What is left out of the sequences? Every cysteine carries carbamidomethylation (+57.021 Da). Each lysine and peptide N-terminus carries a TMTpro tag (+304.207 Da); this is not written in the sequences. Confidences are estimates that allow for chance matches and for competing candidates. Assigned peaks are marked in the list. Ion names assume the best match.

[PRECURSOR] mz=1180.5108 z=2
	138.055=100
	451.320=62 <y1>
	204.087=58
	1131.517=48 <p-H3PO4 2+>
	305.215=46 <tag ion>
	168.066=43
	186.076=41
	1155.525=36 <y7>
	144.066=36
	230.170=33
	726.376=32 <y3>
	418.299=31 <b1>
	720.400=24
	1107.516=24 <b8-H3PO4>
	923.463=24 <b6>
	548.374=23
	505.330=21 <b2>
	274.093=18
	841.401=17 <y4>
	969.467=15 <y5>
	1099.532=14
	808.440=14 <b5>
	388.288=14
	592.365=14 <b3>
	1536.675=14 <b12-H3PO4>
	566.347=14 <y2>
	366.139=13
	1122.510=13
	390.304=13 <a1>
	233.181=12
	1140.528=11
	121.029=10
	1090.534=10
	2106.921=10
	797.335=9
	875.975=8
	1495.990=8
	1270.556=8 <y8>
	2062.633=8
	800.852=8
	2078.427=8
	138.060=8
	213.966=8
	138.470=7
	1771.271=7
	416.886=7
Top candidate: LSSSEDS(ph)DGEQDCDK, almost certain
Modified residues: phosphorylation on S7
Mass error: +2.1 ppm
Share of listed intensity explained: 43%
Bond coverage: 12 of 14
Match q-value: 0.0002
From protein: AF4/FMR2 family member 4 (AFF4, Q9UHB7)
Position in protein: 386-400
Stretches of unproven order: S4-E5, G9-E10

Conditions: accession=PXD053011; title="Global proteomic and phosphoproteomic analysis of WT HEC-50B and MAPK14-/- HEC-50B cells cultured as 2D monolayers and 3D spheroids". Material from Homo sapiens was analysed. Conditions of this sample: strain: HEC-50B; material: cells; time: 12 days culture; extract: phosphopeptides (Fe-NTA enrichment); mixed conditions: wild type and MAPK14 knockout, 2D monolayer and 3D spheroid; fraction: 4. Proteolysis: trypsin. The peptide ions were fragmented by HCD; the mass spectrometer was Orbitrap Exploris 480.